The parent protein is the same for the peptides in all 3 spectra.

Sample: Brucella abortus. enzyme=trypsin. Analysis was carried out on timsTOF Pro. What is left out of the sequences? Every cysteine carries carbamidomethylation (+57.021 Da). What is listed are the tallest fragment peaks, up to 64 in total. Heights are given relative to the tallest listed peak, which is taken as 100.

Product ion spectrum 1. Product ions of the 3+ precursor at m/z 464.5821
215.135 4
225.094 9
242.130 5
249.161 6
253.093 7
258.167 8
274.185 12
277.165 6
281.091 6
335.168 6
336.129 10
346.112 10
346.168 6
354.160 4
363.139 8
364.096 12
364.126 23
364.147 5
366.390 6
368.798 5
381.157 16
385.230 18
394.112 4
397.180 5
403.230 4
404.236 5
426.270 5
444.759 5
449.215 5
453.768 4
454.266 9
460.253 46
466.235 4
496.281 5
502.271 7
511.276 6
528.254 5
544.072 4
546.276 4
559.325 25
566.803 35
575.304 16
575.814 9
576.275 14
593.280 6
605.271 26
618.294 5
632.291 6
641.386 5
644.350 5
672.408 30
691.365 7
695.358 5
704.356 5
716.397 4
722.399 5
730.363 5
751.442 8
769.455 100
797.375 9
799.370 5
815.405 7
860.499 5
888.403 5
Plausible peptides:
* ELQDHPLVGEVR: very high
Peak annotations: [(274.185, "y2"), (403.230, "y3"), (460.253, "y4"), (559.325, "y5"), (672.408, "y6"), (769.455, "y7"), (385.230, "y7^2+"), (453.768, "y8^2+"), (511.276, "y9^2+"), (575.304, "y10^2+"), (751.442, "y7-H2O"), (444.759, "y8-H2O^2+"), (502.271, "y9-H2O^2+"), (354.160, "b3-NH3"), (605.271, "b5-H2O"), (815.405, "b7-H2O"), (215.135, "a2"), (253.093, "int. DH"), (496.281, "int. PLVGE")]

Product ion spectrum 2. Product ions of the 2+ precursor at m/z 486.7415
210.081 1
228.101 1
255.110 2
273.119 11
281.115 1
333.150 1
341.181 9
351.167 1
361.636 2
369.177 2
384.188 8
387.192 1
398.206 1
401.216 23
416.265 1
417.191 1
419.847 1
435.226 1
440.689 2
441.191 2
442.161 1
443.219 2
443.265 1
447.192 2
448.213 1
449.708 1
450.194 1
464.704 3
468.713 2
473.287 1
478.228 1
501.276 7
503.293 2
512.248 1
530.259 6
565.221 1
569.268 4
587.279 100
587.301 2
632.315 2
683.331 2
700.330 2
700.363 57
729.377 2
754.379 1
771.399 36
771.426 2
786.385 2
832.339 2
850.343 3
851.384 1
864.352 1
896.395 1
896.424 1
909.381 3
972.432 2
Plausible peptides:
* SNALGEPER: very high
Peak annotations: [(401.216, "y3"), (530.259, "y4"), (587.279, "y5"), (700.363, "y6"), (771.399, "y7"), (273.119, "b3"), (443.219, "b5"), (384.188, "y3-NH3"), (512.248, "y4-H2O"), (569.268, "y5-H2O"), (683.331, "y6-NH3"), (754.379, "y7-NH3"), (255.110, "b3-H2O"), (369.177, "b4-NH3"), (478.228, "prec-NH3^2+")]

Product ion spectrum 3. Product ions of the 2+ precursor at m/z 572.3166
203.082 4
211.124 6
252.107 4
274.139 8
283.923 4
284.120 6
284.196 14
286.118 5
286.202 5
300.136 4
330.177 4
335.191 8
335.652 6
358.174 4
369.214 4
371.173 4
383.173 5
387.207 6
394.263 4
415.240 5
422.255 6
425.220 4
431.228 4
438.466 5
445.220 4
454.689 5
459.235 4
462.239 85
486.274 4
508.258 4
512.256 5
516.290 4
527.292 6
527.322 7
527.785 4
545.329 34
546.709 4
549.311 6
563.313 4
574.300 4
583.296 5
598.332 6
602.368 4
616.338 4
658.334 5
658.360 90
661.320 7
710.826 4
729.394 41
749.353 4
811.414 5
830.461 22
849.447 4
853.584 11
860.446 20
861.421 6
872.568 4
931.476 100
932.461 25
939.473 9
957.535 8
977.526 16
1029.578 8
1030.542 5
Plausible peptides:
* LVAMAPVPMSK: very high
Peak annotations: [(462.239, "y4"), (658.360, "y6"), (729.394, "y7"), (860.446, "y8"), (931.476, "y9"), (1030.542, "y10"), (284.196, "b3"), (415.240, "b4"), (486.274, "b5"), (563.313, "prec-H2O^2+"), (300.136, "int. MAP"), (371.173, "int. AMAP"), (425.220, "int. PVPM"), (512.256, "int. PVPMS")]

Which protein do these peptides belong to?
Aminotransferase, class III (BruAb1_0186, Q57FI7).

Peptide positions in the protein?
LVAMAPVPMSK (101-111), SNALGEPER (133-141), ELQDHPLVGEVR (364-375).

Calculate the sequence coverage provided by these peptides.
They account for 32 of the protein's 456 residues (7%).